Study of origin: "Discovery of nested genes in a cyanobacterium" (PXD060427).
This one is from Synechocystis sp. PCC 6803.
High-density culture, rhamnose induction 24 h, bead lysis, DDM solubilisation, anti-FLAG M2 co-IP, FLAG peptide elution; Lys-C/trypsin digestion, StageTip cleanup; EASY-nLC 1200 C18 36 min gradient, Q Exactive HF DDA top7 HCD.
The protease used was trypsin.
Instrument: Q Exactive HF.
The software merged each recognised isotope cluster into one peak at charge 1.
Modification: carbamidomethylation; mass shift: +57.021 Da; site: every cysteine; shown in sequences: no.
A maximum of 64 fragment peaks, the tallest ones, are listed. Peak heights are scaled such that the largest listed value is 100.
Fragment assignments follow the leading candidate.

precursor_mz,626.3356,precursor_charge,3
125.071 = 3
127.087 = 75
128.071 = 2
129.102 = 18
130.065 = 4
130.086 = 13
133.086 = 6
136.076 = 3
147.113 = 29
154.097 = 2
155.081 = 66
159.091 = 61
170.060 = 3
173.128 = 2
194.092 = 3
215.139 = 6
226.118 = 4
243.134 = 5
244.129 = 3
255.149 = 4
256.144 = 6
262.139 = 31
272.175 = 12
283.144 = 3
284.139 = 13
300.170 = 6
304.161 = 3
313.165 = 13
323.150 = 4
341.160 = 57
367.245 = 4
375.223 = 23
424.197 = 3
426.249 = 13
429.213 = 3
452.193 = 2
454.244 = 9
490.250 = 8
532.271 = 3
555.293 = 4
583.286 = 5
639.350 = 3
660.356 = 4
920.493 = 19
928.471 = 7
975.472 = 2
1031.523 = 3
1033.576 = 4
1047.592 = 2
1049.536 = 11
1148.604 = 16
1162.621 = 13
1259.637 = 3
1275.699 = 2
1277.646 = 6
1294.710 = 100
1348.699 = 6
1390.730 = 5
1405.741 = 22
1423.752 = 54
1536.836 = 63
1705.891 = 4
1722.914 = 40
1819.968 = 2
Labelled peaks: 147.113 is y1, 262.139 is y2, 375.223 is y3, 490.250 is y4, 660.356 is y6, 928.471 is y9, 1294.710 is y12, 1423.752 is y13, 1536.836 is y14, 1722.914 is y15, 1819.968 is y16, 155.081 is b2, 341.160 is b3, 454.244 is b4, 583.286 is b5, 129.102 is y1-H2O, 130.086 is y1-NH3, 244.129 is y2-H2O, 639.350 is y12-NH3(2+), 1405.741 is y13-H2O, 1705.891 is y15-NH3, 323.150 is b3-H2O, 127.087 is a2, 313.165 is a3, 426.249 is a4, 555.293 is a5, 215.139 is int LE-CO, 243.134 is int LE, 256.144 is int PW-CO, 272.175 is int WL-CO, 284.139 is int PW, 300.170 is int WL, 367.245 is int PLR, 429.213 is int WLE, 159.091 is immonium W
Peptide call: GPWLEPLRGPNGLDLDK
Confidence: very strong, 99%
Elemental formula: C85H133N23O25 | Calculated monoisotopic mass: 1875.9843 Da | Precursor mass error: +0.4 ppm | Explained intensity: 85% | Bonds covered: 11 of 16 | From protein: Photosystem II CP43 reaction center protein (psbC, P09193) | Residues: 350-366 | Protein's organism: Synechocystis sp. | Precursor neutral mass: 1875.985 Da | Order not shown by the fragments: P6-R8, G9-N11, G12-L13